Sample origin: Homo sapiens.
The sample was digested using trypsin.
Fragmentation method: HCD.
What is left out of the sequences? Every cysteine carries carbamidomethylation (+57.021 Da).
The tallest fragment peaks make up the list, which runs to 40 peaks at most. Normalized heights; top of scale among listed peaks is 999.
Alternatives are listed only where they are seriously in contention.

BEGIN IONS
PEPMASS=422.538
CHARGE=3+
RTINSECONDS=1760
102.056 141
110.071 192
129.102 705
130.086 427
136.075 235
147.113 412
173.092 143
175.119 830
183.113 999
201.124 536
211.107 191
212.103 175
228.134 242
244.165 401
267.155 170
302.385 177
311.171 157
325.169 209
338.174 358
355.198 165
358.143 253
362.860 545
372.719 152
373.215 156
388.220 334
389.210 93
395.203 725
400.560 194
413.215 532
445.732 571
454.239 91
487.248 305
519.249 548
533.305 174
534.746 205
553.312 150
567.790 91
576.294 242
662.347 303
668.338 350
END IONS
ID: EVM(ox)DLEERTK [0.99]
Molecular formula: C51H88N14O21S | Calculated monoisotopic mass: 1264.5969 Da | Backbone bonds with an ion: 6 of 9 | Protein match: Mitogen-activated protein kinase 8 (MAPK8, P45983) | Organism: Homo sapiens | Residues whose order the peaks leave open: E1-V2, E7-T9
Peak assignments:
* 102.06 = a1+
* 129.10 = y1-H2O+
* 130.09 = y1-NH3+
* 147.11 = y1+
* 201.12 = a2+
* 211.11 = b2-H2O+
* 267.16 = y4++
* 358.14 = b3-H2O+
* 388.22 = y6++
* 445.73 = y7++
* 487.25 = y8-CH4SO++
* 519.25 = y8++
* 533.31 = y4+
* 662.35 = y5+